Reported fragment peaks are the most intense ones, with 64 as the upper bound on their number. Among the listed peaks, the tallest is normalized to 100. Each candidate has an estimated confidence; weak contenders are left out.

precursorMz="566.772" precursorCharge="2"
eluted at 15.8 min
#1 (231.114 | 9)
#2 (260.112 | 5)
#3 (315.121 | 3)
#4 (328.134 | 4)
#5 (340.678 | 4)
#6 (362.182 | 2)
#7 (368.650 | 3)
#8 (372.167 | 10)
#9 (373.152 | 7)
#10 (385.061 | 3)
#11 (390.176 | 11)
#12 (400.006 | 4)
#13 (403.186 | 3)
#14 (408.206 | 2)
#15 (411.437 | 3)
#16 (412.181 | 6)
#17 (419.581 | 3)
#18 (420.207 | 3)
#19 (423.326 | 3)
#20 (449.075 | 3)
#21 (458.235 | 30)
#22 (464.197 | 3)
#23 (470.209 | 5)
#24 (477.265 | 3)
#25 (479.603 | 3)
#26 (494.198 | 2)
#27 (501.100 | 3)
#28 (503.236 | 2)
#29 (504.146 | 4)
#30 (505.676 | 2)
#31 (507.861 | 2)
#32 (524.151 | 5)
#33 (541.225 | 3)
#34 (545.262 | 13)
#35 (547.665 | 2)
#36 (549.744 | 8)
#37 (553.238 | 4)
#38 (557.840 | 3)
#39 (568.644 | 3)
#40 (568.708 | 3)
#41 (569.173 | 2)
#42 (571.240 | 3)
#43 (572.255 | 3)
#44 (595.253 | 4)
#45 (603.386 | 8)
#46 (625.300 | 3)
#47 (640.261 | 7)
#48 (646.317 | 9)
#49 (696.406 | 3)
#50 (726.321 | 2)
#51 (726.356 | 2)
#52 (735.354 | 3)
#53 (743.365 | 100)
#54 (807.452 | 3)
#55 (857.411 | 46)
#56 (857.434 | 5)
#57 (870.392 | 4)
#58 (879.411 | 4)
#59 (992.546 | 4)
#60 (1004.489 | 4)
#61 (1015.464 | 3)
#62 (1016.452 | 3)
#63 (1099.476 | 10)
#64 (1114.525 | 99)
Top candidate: QFNPTSPGQ[Deamidated]R (0.95)
Modifications: deamidation on Q9; Chemical formula: C48H73N15O17; Explained intensity: 46%; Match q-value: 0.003; Protein: Large ribosomal subunit protein uL2 (rplB, B8H4D7); Neutral mass: 1131.529 Da
Ions assigned:
#1 (231.114 | 9) [?]
#2 (260.112 | 5) [?]
#3 (315.121 | 3) [?]
#4 (328.134 | 4) [?]
#5 (340.678 | 4) [?]
#6 (362.182 | 2) [a3]
#7 (368.650 | 3) [?]
#8 (372.167 | 10) [b3-H2O]
#9 (373.152 | 7) [b3-NH3]
#10 (385.061 | 3) [?]
#11 (390.176 | 11) [b3]
#12 (400.006 | 4) [?]
#13 (403.186 | 3) [?]
#14 (408.206 | 2) [?]
#15 (411.437 | 3) [?]
#16 (412.181 | 6) [?]
#17 (419.581 | 3) [?]
#18 (420.207 | 3) [y8-H2O²⁺]
#19 (423.326 | 3) [?]
#20 (449.075 | 3) [?]
#21 (458.235 | 30) [y4]
#22 (464.197 | 3) [?]
#23 (470.209 | 5) [b4-NH3]
#24 (477.265 | 3) [?]
#25 (479.603 | 3) [?]
#26 (494.198 | 2) [?]
#27 (501.100 | 3) [?]
#28 (503.236 | 2) [?]
#29 (504.146 | 4) [?]
#30 (505.676 | 2) [?]
#31 (507.861 | 2) [?]
#32 (524.151 | 5) [?]
#33 (541.225 | 3) [?]
#34 (545.262 | 13) [y5]
#35 (547.665 | 2) [?]
#36 (549.744 | 8) [?]
#37 (553.238 | 4) [?]
#38 (557.840 | 3) [?]
#39 (568.644 | 3) [?]
#40 (568.708 | 3) [?]
#41 (569.173 | 2) [?]
#42 (571.240 | 3) [?]
#43 (572.255 | 3) [?]
#44 (595.253 | 4) [?]
#45 (603.386 | 8) [?]
#46 (625.300 | 3) [?]
#47 (640.261 | 7) [?]
#48 (646.317 | 9) [y6]
#49 (696.406 | 3) [?]
#50 (726.321 | 2) [?]
#51 (726.356 | 2) [?]
#52 (735.354 | 3) [?]
#53 (743.365 | 100) [y7]
#54 (807.452 | 3) [?]
#55 (857.411 | 46) [y8]
#56 (857.434 | 5) [?]
#57 (870.392 | 4) [?]
#58 (879.411 | 4) [?]
#59 (992.546 | 4) [?]
#60 (1004.489 | 4) [y9]
#61 (1015.464 | 3) [?]
#62 (1016.452 | 3) [?]
#63 (1099.476 | 10) [?]
#64 (1114.525 | 99) [?]

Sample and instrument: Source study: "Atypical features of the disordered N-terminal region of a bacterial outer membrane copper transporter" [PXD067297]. Material from Caulobacter vibrioides NA1000 was analysed. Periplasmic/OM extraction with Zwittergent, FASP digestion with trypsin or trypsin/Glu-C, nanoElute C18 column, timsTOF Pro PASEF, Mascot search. Recorded for this sample: strain: NA1000; medium: PYE. Proteolysis: trypsin. Note that the instrument was timsTOF Pro.